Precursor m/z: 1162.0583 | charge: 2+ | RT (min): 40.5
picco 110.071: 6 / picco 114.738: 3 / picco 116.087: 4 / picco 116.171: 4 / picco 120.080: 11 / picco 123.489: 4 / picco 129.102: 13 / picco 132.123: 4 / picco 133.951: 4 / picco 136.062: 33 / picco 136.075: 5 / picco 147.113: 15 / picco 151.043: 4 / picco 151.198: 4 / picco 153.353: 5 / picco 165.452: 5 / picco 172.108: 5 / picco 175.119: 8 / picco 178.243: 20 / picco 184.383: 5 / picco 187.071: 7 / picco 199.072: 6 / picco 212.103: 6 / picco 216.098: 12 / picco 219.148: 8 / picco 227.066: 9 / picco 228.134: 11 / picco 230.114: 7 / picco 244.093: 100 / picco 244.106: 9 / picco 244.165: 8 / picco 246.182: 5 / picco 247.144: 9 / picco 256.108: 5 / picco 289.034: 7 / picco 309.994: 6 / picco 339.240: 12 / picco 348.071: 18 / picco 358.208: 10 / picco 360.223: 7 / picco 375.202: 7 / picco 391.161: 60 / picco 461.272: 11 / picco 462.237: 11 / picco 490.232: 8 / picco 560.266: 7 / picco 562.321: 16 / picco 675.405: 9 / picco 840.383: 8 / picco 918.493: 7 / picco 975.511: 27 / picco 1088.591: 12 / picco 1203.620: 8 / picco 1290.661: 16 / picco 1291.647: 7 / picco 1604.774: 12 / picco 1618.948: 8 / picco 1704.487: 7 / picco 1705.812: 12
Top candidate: DQFVQTGEQSDIGENLTTNVK
Certainty: 0.99
Modified residues: none | Matched intensity: 64% | Bonds covered: 16 of 20 | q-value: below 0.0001 | Neutral mass: 2322.102 Da
Marked peaks:
y1: 147.113
y2: 246.182
y3: 360.223
y4: 461.272
y5: 562.321
y6: 675.405
y8: 918.493
y9: 975.511
y10: 1088.591
y11: 1203.620
y12: 1290.661
y15: 1604.774
y16: 1705.812
b2: 244.093
b3: 391.161
b4: 490.232
y1-H2O: 129.102
b2-NH3: 227.066
a2: 216.098
a4: 462.237
internal GE: 187.071
internal QT-H2O: 212.103
internal FV-CO: 219.148
internal VQ: 228.134
internal QT: 230.114
internal FV: 247.144
internal QFV: 375.202
F immonium: 120.080

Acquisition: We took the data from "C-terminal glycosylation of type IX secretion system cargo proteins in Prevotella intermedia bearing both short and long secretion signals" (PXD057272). Species sampled: Prevotella intermedia ATCC 25611 = DSM 20706. Sample conditions: strain: ATCC 25611; medium: brain-heart infusion and tryptic soy broth with hemin, vitamin K and cysteine; time: 24 h growth. The protease used was trypsin. Spectra from Orbitrap Fusion Lumos.